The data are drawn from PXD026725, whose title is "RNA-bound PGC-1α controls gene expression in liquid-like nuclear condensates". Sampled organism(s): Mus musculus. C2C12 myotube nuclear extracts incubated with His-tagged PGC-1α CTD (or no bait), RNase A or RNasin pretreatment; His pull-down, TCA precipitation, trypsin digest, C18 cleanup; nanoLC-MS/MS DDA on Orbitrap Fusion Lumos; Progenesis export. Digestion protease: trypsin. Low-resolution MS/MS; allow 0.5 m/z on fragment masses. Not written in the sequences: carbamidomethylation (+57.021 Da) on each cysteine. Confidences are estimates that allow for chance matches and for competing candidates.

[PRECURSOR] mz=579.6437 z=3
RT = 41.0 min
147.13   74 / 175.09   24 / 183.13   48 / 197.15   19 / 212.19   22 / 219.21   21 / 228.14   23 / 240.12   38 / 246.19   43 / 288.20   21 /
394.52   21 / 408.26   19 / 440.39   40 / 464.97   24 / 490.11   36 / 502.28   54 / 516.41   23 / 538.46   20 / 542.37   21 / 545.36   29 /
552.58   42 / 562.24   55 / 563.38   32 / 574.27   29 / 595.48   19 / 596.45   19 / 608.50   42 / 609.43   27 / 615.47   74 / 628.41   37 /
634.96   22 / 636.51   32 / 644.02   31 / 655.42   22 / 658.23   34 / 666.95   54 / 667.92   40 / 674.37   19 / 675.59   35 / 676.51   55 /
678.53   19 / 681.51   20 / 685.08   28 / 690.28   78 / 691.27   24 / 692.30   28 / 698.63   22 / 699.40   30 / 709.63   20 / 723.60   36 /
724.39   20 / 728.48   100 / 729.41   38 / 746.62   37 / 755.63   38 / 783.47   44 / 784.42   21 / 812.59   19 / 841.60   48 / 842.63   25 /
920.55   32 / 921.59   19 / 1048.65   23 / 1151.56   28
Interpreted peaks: 147.13 = y1 | 246.19 = y2 | 636.51 = y6 | 783.47 = y7 | 920.55 = y8 | 1048.65 = y10 | 655.42 = y12++ | 755.63 = y14++ | 228.14 = b2 | 542.37 = b5 | 608.50 = b12++ | 690.28 = b13++ | 746.62 = b14++ | 784.42 = y7 13C | 921.59 = y8 13C
Rank 1: KVLSNM(+15.99)GAHFGGYLVK 0.99
Mods: oxidation on M6
Chemical formula: C79H125N21O21S
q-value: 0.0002